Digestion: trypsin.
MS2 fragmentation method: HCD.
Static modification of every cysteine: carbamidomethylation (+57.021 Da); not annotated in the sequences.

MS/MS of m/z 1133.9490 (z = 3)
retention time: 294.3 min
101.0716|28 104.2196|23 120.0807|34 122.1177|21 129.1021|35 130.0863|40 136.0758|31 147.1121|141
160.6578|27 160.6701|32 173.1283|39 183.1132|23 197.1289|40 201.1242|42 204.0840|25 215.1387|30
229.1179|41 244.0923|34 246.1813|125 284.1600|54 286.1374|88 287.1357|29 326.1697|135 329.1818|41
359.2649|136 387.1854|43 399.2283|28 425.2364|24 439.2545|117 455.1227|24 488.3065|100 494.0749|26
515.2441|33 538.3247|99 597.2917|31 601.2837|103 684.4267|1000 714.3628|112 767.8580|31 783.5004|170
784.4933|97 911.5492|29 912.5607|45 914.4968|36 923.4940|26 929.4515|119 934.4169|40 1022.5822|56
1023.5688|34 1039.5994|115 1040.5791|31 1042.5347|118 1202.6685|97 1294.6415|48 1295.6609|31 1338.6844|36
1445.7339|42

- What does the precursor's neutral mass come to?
  3398.825 Da, which is the difference m/z − 1.00728 multiplied by 3.

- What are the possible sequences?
  IDGLTDVSQIITVTVQTGLDQYQQVPVEIVK, firm

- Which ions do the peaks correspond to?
  147.1121 → y1
246.1813 → y2
359.2649 → y3
488.3065 → y4
684.4267 → y6
783.5004 → y7
911.5492 → y8
1039.5994 → y9
1202.6685 → y10
229.1179 → b2
286.1374 → b3
399.2283 → b4
714.3628 → b7
929.4515 → b9
1042.5347 → b10
129.1021 → y1-H2O
130.0863 → y1-NH3
1022.5822 → y9-NH3
597.2917 → b6-H2O
201.1242 → a2
197.1289 → int(VP)
215.1387 → int(LT)
244.0923 → int(DQ)
287.1357 → int(QTG)
326.1697 → int(PVE)
329.1818 → int(SQI)
387.1854 → int(DGLT)
425.2364 → int(VPVE)
439.2545 → int(PVEI)
538.3247 → int(PVEIV)
101.0716 → imm(Q)
136.0758 → imm(Y)